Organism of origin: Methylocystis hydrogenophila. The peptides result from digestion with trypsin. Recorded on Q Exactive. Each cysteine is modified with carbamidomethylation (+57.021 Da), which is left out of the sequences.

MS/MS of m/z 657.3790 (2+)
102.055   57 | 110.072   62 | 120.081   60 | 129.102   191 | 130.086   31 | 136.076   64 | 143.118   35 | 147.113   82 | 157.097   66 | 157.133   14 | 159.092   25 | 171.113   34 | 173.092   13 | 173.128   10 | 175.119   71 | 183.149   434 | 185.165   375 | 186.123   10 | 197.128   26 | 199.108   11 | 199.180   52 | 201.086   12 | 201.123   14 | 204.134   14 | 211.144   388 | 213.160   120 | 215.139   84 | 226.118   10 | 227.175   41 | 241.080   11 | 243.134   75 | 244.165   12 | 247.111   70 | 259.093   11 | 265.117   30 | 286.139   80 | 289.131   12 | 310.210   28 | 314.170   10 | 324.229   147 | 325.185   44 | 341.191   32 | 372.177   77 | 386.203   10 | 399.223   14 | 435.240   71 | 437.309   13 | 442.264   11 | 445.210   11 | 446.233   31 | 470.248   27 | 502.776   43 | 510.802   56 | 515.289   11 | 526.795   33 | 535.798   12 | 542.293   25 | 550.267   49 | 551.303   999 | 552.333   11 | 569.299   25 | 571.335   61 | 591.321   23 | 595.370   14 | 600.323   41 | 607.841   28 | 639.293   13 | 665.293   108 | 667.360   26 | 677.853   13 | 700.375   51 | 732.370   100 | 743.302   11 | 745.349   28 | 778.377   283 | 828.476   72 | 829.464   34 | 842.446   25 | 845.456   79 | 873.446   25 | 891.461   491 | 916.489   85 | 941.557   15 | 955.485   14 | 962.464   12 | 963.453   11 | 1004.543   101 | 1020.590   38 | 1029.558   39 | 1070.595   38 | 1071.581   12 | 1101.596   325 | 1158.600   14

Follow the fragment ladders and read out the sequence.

Converting the precursor at m/z 657.3790 (2+) to neutral mass gives 1312.743 Da.

y series | from C-terminus | start H2O + H+ (19.018):
y1 147.113: +128.095 = K
y3 435.240: +288.127 = a gap that may be C(+57.02) + K (this step gives no order)
y4 550.267: +115.027 = D
y5 665.293: +115.026 = D
y6 778.377: +113.084 = L/I
y7 891.461: +113.084 = L/I
y8 1004.543: +113.082 = L/I
y9 1101.596: +97.053 = P
Spacing between the final y ion and MH+: 212.15 = a gap that may be L/I + V (this step gives no order)

From the N-terminus, the b series, with one proton (1.007) as its origin:
b2 213.160: +212.153 = a gap that may be L/I + V (this step gives no order)
b3 310.210: +97.050 = P

What the steps support is {212.153}PLLLDD{288.127}K; they leave the rest open. Leu and Ile weigh the same, so both are written L.

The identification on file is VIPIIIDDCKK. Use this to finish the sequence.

212.153: VI, 212.152 by calculation
288.127: C(cam)K, 288.126 by calculation
The whole peptide comes to 1312.742 Da, against 1312.743 measured.

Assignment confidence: 99%
Ion assignments:
129.102 y1-H2O
130.086 y1-NH3
147.113 y1
183.149 int IP-CO
185.165 a2
199.180 int II-CO
211.144 int IP
213.160 b2
227.175 int II
289.131 int CK
310.210 b3
324.229 int IPI
435.240 y3
446.233 y7++
502.776 y8++
542.293 y9-H2O++
550.267 y4
551.303 y9++
607.841 y10++
665.293 y5
778.377 y6
873.446 y7-H2O
891.461 y7
1004.543 y8
1101.596 y9